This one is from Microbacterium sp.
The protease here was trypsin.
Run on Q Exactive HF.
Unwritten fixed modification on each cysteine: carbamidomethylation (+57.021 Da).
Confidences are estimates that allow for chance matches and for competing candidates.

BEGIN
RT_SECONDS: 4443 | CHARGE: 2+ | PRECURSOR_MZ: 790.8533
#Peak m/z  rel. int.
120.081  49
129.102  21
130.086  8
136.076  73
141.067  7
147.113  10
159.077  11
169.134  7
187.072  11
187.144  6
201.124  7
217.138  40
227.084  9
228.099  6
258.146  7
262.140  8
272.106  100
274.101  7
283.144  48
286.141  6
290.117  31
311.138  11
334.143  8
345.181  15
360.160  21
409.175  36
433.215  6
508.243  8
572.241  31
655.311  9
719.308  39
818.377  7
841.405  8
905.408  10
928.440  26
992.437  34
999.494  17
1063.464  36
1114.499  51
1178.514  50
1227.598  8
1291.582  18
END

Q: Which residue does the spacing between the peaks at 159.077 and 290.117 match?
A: That is a gap of 131.040, so it matches methionine (M) (residue mass 131.040).

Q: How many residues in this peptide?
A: 14 amino acid residues.

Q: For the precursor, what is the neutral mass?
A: 1579.692 Da = 2 × (m/z − 1.00728).

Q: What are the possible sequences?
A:
1) GTMLDASSVFYM[+15.9949]DK - high

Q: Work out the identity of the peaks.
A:
- 272.106: b3-H2O
- 136.076: imm(Y)
- 1178.514: y10
- 120.081: imm(F)
- 283.144: int FY-CO
- 719.308: y5
- 409.175: y3
- 992.437: y8
- 572.241: y4
- 290.117: b3
- 928.440: y8-CH4SO
- 360.160: int MLD
- 129.102: y1-H2O
- 1291.582: y11
- 159.077: b2
- 311.138: int FY
- 187.072: int DA
- 905.408: y7
- 147.113: y1
- 655.311: y5-CH4SO
- 130.086: y1-NH3
- 508.243: y4-CH4SO
- 841.405: y7-CH4SO
- 262.140: y2
- 1227.598: y11-CH4SO
- 274.101: int DAS
- 818.377: y6
- 141.067: b2-H2O

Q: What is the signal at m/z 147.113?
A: The ion observed at m/z 147.113 is y1. It represents the last residue (K), charge 1+.